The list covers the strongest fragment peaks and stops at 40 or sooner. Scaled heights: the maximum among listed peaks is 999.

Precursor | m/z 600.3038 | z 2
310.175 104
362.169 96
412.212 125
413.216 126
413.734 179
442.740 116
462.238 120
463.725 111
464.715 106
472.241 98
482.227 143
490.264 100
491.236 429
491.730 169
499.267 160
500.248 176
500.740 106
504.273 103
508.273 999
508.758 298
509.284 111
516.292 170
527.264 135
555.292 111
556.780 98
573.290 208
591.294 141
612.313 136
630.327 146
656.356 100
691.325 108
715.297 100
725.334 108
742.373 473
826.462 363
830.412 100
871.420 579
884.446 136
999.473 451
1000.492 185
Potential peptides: {"SLQESFPTYK": "99%"}
Chemical formula: C55H82N12O18
Residues the ladder does not order: S5-F6, P7-T8, Y9-K10
What each peak is: 508.273 y4, 871.420 y7, 742.373 y6, 999.473 y8, 491.236 y8-H2O^2+, 500.248 y8^2+, 491.730 y8-NH3^2+, 591.294 precursor-H2O^2+, 725.334 y6-NH3, 310.175 y2, 490.264 y4-H2O, 556.780 y9^2+, 362.169 int(PTY)

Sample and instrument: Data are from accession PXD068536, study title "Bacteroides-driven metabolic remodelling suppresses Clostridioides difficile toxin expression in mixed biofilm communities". The sample material stems from Phocaeicola dorei CL02T00C15. Sample details: strain: CL02T00C15; medium: SAB+ broth. The proteins underwent trypsin digestion. The peptides were measured on timsTOF Pro.